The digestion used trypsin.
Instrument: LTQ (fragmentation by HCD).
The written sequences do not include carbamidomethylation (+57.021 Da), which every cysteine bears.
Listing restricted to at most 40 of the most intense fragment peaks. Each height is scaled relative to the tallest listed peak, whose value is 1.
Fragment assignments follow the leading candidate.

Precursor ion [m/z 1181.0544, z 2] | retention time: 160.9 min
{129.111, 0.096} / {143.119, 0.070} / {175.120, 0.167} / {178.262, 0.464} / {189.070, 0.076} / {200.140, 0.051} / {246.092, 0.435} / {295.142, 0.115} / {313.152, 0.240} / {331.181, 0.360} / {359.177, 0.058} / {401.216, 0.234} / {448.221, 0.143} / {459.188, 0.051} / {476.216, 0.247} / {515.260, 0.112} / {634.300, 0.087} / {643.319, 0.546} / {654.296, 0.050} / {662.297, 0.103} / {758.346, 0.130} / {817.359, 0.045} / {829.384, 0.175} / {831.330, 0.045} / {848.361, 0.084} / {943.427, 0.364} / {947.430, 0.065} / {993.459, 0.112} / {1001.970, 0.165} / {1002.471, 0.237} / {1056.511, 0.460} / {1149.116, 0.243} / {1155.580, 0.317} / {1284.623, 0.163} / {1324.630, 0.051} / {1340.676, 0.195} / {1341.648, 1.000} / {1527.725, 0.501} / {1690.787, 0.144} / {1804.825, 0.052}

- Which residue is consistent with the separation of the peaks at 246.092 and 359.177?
  The gap amounts to 113.085; the matching residue is leucine or isoleucine (L/I) at residue mass 113.084.

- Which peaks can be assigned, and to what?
  1341.648: y(13)+
643.319: y(6)+
1527.725: y(14)+
1056.511: y(10)+
246.092: b(3)+
943.427: y(9)+
331.181: a(4)+
1155.580: y(11)+
476.216: internal-PTNY
313.152: internal-PTN
1002.471: y(18)++ iso1
401.216: y(3)+
829.384: y(8)+
175.120: y(1)+
1001.970: y(18)++
1284.623: y(12)+
1690.787: y(15)+
758.346: y(7)+
295.142: internal-PTN-H2O
515.260: y(4)+
993.459: y(18)-NH3++
662.297: internal-PTNYW
634.300: y(12)-NH3++
189.070: b(2)+
359.177: b(4)+
1804.825: y(16)+
1324.630: y(13)-NH3+
654.296: b(7)-NH3+
817.359: b(8)-NH3+

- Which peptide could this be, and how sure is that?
  MGGIPTNYWGEVLNADGANPER, probability 0.99

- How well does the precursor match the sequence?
  The error is +3.7 ppm, given a calculated m/z of 1181.0500.

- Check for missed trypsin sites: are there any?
  The peptide contains none.